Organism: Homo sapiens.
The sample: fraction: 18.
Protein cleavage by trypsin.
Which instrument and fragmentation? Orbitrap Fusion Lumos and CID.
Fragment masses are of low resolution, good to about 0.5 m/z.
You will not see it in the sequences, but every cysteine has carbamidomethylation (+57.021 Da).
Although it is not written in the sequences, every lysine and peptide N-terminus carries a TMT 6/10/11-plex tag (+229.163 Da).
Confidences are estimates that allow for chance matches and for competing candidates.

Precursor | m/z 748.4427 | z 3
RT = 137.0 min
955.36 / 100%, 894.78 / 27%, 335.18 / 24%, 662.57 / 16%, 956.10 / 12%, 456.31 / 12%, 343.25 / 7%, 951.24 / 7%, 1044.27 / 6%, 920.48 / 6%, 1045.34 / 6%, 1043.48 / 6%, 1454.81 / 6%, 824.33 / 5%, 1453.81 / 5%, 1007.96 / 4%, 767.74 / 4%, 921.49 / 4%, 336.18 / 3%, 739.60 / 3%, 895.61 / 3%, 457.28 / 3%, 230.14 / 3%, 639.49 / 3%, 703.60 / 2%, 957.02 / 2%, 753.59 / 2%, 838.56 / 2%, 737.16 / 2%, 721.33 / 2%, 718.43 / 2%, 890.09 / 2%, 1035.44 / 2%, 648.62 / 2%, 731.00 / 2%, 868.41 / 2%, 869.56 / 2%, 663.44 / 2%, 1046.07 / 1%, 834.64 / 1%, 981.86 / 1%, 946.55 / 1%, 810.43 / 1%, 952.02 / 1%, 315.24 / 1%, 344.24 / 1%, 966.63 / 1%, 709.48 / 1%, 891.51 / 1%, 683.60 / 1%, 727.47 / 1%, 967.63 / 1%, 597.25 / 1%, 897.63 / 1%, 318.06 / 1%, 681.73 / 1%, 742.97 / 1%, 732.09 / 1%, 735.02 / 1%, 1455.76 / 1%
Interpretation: LIPWVQKPIIFDCR (secure)
Mods: only the fixed ones | Molecular formula: C101[13C]8H173N23[15N]2O23S | Precursor mass error: -0.1 ppm | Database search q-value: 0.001 | Source protein: Prohibitin 1 (PHB1, P35232) | Location: 57-70 | Organism: Homo sapiens | Measured neutral mass: 2242.306 Da | Cleavage: one end was not made by the enzyme | Residues the ladder does not order: P3-W4, P8-I9, F11-D12, C13-R14
Assignments:
955.36 / 100% (b12^2), 894.78 / 27% (y12^2), 335.18 / 24% (y2), 662.57 / 16% (b7^2), 956.10 / 12% (?), 456.31 / 12% (b2), 343.25 / 7% (b1), 951.24 / 7% (y13^2), 1044.27 / 6% (?), 920.48 / 6% (y7), 1045.34 / 6% (?), 1043.48 / 6% (?), 1454.81 / 6% (?), 824.33 / 5% (b10^2), 1453.81 / 5% (?), 1007.96 / 4% (?), 767.74 / 4% (b9^2), 921.49 / 4% (y7+i), 336.18 / 3% (?), 739.60 / 3% (b4), 895.61 / 3% (?), 457.28 / 3% (b2+i), 230.14 / 3% (?), 639.49 / 3% (y8^2), 703.60 / 2% (y9^2), 957.02 / 2% (?), 753.59 / 2% (?), 838.56 / 2% (b5), 737.16 / 2% (?), 721.33 / 2% (?), 718.43 / 2% (?), 890.09 / 2% (?), 1035.44 / 2% (?), 648.62 / 2% (?), 731.00 / 2% (?), 868.41 / 2% (?), 869.56 / 2% (?), 663.44 / 2% (?), 1046.07 / 1% (?), 834.64 / 1% (?), 981.86 / 1% (?), 946.55 / 1% (?), 810.43 / 1% (?), 952.02 / 1% (?), 315.24 / 1% (?), 344.24 / 1% (?), 966.63 / 1% (?), 709.48 / 1% (?), 891.51 / 1% (?), 683.60 / 1% (?), 727.47 / 1% (?), 967.63 / 1% (?), 597.25 / 1% (?), 897.63 / 1% (?), 318.06 / 1% (?), 681.73 / 1% (?), 742.97 / 1% (?), 732.09 / 1% (?), 735.02 / 1% (?), 1455.76 / 1% (?)